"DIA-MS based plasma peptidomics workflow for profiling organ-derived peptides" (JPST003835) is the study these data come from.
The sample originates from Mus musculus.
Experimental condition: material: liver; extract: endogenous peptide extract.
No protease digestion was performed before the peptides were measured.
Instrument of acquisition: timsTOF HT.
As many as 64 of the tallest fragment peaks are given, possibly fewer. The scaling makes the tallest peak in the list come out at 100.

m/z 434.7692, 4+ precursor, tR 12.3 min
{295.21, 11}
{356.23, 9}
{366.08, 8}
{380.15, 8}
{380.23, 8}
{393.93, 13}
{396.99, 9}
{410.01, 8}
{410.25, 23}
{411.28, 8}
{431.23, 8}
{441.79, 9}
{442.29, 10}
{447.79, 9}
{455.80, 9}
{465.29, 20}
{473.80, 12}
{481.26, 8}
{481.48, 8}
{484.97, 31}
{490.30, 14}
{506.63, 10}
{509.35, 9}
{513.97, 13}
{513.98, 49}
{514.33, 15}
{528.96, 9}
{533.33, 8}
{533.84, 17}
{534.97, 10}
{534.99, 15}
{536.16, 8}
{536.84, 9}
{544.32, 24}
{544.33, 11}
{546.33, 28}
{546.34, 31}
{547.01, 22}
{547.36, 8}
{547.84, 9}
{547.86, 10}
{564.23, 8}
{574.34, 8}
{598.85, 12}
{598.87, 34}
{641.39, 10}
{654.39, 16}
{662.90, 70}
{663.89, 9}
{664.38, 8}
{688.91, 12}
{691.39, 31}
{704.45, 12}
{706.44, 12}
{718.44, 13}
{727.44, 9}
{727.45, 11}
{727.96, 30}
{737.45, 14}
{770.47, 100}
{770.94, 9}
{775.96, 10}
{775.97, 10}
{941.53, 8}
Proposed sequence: VPSKKVRLHFLQRQ (99%)
Elemental formula: C79H134N26O18 | Calculated mass: 1735.0369 Da | Share of listed intensity explained: 40% | Protein match: Sterol 26-hydroxylase, mitochondrial (Cyp27a1, Q9DBG1) | Precursor neutral mass: 1735.048 Da
Fragment ions:
mz,ion
431.23,y3
484.97,y11+++
513.98,y12+++
514.33,b9-H2O++
544.32,y4
546.33,y13+++
598.85,y9++
654.39,y10-NH3++
662.90,y10++
691.39,y5
718.44,y11-NH3++
770.47,y12++
941.53,y7